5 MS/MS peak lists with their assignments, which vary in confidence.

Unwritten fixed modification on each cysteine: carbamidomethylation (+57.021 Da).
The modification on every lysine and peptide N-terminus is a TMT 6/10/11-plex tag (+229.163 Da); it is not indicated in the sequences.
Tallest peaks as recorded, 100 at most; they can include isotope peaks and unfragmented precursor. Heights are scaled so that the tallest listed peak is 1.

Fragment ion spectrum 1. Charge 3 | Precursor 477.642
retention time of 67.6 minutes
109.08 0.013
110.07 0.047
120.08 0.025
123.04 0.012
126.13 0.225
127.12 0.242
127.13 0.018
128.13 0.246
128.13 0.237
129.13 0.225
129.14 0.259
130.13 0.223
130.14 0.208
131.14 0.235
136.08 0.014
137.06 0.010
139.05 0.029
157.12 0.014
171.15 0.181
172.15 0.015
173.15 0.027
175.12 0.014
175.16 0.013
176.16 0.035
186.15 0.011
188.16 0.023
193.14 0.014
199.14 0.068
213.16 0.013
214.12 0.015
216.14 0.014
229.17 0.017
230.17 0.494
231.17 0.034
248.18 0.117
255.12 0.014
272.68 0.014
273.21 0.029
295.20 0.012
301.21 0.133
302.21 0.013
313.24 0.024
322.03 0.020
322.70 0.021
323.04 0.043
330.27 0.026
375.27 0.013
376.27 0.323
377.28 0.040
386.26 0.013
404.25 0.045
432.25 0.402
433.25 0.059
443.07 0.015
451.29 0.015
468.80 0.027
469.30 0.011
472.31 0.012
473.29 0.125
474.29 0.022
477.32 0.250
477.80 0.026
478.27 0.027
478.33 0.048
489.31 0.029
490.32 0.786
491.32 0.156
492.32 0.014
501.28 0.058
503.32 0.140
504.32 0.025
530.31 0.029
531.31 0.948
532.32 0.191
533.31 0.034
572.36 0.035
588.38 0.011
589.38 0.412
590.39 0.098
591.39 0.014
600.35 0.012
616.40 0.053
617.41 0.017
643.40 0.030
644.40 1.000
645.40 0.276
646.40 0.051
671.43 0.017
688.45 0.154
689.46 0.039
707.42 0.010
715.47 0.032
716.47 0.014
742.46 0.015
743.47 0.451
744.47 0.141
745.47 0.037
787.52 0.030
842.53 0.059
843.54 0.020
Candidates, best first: no peptide assigned

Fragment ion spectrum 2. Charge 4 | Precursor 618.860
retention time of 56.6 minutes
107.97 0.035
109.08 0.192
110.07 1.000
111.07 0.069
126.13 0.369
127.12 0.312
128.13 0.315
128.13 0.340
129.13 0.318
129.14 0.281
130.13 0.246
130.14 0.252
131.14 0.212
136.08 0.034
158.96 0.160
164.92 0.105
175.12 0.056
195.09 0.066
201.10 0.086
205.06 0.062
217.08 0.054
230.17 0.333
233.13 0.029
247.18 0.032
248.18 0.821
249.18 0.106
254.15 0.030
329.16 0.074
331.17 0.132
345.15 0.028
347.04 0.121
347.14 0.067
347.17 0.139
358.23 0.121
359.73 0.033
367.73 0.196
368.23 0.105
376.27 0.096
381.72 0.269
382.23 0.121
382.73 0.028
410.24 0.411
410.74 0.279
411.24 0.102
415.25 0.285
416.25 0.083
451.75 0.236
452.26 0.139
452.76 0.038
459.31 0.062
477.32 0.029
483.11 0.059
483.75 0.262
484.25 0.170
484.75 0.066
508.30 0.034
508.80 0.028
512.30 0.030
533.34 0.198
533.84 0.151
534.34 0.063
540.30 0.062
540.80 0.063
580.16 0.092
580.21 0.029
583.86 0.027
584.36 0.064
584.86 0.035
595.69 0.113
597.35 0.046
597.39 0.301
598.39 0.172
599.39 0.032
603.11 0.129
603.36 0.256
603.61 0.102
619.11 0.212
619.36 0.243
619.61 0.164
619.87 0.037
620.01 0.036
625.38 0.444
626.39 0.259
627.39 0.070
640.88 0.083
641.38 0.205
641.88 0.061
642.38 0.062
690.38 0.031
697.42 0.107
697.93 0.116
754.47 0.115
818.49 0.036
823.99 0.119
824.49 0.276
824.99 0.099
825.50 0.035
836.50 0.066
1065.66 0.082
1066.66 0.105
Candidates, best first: not identified

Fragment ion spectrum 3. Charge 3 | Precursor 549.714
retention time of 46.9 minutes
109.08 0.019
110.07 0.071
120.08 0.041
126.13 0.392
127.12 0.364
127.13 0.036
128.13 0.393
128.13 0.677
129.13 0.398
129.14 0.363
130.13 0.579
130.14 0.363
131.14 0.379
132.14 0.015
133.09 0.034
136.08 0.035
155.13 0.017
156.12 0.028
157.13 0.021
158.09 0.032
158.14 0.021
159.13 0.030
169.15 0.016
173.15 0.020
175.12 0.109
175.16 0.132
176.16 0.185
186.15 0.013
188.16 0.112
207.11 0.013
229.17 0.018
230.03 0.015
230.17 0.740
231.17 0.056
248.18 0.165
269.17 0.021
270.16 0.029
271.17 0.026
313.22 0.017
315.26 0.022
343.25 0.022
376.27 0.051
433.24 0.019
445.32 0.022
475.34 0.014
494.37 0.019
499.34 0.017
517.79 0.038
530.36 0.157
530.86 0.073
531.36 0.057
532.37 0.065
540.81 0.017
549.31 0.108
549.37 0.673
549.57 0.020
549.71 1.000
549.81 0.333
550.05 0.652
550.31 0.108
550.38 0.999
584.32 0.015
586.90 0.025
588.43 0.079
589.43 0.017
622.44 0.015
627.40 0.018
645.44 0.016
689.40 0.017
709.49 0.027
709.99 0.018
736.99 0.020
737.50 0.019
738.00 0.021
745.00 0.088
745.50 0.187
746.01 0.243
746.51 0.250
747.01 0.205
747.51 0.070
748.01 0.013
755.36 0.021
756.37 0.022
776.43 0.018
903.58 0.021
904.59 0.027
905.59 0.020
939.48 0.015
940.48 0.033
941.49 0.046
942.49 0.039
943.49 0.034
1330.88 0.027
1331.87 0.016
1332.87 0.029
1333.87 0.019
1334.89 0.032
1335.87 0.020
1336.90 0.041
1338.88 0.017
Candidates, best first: no confident match

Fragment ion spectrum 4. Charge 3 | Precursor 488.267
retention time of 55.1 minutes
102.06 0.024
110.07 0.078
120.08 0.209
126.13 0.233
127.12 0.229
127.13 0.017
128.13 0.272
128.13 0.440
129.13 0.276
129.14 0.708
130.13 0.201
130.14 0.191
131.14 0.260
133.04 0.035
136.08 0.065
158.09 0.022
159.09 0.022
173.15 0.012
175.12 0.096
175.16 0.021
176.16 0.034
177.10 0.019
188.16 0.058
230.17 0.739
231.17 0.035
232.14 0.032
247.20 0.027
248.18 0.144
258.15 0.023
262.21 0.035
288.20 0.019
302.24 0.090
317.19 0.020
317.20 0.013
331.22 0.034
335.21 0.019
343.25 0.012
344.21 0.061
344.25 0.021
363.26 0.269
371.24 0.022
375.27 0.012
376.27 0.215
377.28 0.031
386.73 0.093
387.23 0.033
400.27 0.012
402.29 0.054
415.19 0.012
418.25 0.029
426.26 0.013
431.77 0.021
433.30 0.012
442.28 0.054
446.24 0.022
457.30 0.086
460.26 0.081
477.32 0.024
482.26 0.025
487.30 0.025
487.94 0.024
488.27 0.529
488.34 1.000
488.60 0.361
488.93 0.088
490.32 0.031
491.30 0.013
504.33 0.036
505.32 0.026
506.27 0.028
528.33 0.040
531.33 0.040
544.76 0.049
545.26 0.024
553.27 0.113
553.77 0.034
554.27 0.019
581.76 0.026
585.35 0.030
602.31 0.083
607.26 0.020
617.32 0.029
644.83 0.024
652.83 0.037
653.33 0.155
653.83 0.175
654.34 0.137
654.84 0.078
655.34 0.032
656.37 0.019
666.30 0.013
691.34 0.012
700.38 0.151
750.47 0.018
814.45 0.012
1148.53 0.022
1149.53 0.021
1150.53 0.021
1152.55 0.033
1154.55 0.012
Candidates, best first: unassigned

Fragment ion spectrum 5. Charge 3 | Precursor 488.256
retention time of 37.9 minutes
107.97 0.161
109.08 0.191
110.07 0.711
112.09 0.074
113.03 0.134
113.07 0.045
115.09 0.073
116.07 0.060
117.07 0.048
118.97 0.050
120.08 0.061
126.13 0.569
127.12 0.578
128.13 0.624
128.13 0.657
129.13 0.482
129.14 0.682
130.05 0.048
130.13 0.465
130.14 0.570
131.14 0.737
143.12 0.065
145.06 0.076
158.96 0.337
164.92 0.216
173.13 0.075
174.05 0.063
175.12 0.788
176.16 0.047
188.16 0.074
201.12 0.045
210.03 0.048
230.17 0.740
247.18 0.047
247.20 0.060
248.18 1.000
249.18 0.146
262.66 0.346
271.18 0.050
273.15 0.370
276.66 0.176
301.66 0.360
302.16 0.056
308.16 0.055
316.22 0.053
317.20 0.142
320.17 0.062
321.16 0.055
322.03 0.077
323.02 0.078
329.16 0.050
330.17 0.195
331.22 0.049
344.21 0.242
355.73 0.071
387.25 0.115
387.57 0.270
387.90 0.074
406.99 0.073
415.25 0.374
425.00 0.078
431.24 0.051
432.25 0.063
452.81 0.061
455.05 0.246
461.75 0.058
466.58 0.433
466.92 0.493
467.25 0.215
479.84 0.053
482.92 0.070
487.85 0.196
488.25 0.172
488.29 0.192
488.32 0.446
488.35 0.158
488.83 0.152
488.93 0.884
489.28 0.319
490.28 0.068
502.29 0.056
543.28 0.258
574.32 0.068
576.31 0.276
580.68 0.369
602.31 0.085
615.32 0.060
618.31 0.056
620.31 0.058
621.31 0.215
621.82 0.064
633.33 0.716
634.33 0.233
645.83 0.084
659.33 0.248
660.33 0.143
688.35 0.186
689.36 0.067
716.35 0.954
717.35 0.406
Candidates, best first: no peptide assigned

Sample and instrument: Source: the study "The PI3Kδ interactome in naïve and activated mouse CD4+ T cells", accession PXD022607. Source organism: Mus musculus. Conditions of this sample: material: CD4+ T cell blasts; extract: streptavidin affinity purification; mixed: p110δ-AviTag vs control pull-down, unstimulated vs TCR-stimulated. The peptides result from digestion with trypsin. Instrument = Q Exactive Plus; fragmentation = HCD.